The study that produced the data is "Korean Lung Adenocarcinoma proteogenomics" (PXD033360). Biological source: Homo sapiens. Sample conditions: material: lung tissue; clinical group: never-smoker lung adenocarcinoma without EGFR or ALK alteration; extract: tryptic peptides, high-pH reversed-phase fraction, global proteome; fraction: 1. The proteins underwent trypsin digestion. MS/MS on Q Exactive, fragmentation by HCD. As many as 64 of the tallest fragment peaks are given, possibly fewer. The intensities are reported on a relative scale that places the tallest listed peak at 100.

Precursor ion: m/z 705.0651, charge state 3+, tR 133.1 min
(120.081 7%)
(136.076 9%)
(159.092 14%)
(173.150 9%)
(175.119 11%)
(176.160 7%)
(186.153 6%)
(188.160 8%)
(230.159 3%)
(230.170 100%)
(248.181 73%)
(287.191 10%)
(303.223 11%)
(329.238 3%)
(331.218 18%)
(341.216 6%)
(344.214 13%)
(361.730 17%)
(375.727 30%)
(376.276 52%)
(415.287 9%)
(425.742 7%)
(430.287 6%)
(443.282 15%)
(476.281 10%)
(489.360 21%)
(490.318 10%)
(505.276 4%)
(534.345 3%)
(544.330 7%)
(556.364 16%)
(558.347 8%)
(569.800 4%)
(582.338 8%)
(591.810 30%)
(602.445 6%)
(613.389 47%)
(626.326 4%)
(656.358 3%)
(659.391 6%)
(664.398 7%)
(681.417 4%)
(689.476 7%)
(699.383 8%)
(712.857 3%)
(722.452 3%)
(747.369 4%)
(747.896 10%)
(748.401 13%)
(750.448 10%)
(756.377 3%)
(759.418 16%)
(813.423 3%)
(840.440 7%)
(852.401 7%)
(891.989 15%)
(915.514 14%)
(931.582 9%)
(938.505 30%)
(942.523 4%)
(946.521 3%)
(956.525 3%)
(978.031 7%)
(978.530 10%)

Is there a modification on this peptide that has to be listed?
Yes, modified as follows: a TMT 6/10/11-plex tag on the N-terminus and a TMT 6/10/11-plex tag on K14.

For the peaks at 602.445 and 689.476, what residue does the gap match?
Observed difference: 87.031. Matching residue: serine (S). Residue mass: 87.032.

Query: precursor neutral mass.
2112.173 Da, found by subtracting 1.00728 from the m/z and multiplying the difference by 3.

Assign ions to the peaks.
376.276	y1 +K(tmt)
489.360	y2 +L
602.445	y3 +L
689.476	y4 +S
931.582	y6 +QN
891.989	y13^2+
331.218	b1 +(tmt)-T
341.216	b4^2+ +PPR
591.810	b8^2+
712.857	b10^2+ +QN
756.377	b11^2+ +S
664.398	b4-NH3
425.742	b5-NH3^2+
747.369	b11-H2O^2+
303.223	a1
699.383	parent-NH3^3+
159.092	immonium W
230.170	whole tag

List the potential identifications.
(tmt)-TPPRWAEDQNSLLK(tmt) (near certain, 99%)

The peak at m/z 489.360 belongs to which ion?
At m/z 489.360: y2, corresponding to the last 2 residues (LK), charge 1+.

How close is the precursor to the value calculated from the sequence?
The error is +0.1 ppm, given a calculated m/z of 705.0651.

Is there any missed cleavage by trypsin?
Yes; the enzyme missed 1, after R4.